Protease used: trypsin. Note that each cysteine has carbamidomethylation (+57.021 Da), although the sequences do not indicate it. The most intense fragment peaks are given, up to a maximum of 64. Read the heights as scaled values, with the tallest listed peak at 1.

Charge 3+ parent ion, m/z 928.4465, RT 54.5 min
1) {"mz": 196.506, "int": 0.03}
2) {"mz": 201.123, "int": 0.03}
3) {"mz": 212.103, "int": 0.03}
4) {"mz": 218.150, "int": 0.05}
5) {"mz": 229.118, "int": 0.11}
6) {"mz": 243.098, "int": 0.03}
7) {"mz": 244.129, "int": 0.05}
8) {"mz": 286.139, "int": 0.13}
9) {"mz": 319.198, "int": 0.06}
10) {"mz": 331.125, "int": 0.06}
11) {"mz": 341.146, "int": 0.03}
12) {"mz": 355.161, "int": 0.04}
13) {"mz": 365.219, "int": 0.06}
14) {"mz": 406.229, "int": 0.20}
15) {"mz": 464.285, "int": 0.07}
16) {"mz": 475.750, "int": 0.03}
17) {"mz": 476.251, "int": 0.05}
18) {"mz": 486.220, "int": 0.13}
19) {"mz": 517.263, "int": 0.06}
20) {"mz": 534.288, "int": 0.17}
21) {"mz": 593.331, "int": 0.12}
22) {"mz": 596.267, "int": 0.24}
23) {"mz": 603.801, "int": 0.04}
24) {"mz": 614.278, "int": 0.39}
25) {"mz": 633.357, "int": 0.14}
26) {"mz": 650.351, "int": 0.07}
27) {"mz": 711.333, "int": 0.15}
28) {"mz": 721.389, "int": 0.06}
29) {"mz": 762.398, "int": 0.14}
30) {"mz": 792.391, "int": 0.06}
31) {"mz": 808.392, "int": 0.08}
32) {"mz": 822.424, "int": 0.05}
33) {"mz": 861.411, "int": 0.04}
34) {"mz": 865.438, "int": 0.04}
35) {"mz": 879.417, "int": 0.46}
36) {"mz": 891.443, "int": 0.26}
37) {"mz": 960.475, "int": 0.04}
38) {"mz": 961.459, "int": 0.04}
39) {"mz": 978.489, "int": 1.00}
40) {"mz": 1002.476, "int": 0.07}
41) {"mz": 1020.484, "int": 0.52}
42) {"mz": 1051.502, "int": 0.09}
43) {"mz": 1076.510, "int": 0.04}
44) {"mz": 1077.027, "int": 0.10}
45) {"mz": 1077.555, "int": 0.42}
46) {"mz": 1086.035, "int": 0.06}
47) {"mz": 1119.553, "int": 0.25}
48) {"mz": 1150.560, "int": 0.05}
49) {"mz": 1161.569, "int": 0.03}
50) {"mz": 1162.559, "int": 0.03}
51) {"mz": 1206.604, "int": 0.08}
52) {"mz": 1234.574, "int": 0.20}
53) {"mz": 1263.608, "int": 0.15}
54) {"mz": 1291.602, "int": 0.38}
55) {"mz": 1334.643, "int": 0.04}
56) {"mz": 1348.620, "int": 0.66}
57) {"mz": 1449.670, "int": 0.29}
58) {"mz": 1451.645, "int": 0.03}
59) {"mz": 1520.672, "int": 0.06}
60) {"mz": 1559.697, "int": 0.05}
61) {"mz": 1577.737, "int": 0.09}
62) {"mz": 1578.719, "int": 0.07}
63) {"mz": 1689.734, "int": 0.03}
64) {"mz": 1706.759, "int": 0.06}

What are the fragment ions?
y2 +AK: 218.150
y3 +T: 319.198
y4 +S: 406.229
y5 +Q: 534.288
y6 +V: 633.357
y7 +E: 762.398
y8 +E: 891.443
y9 +E: 1020.484
y10 +V: 1119.553
y11 +D: 1234.574
y12 +G: 1291.602
y13 +G: 1348.620
y14 +T: 1449.670
y16 +GA: 1577.737
y17 +E: 1706.759
b2 +[Acetyl]-AE: 243.098
b4 +DK: 486.220
b5 +Q: 614.278
b6 +P: 711.333
b7 +P: 808.392
b8 +A: 879.417
b9 +V: 978.489
b10 +V: 1077.555
b11 +E: 1206.604
b11^2: 603.801
b12 +G: 1263.608
y2-17: 201.123
y5-17: 517.263
y9-18: 1002.476
y17-17: 1689.734
y22-17^2: 1077.027
b5-18: 596.267
b8-18: 861.411
b9-18: 960.475
b9-17: 961.459
internal VE: 229.118
internal DK: 244.129
internal VEG: 286.139
internal TGGD: 331.125
internal PPAV: 365.219
internal PPAVV: 464.285
internal PPAVVE: 593.331

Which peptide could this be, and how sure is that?
[Acetyl]-AEDKQPPAVVEGATGGDVEEEVQSTAK - confident, 99%

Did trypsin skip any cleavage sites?
It contains 1, located after K4.

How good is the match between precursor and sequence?
theoretical_mz=928.4454; error=+1.1 ppm.

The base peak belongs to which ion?
mz=978.489; ion=b9; description=the first 9 residues (AEDKQPPAV), charge 1+

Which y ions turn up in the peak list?
y2, y3, y4, y5, y6, y7, y8, y9, y10, y11, y12, y13, y14, y16 and y17.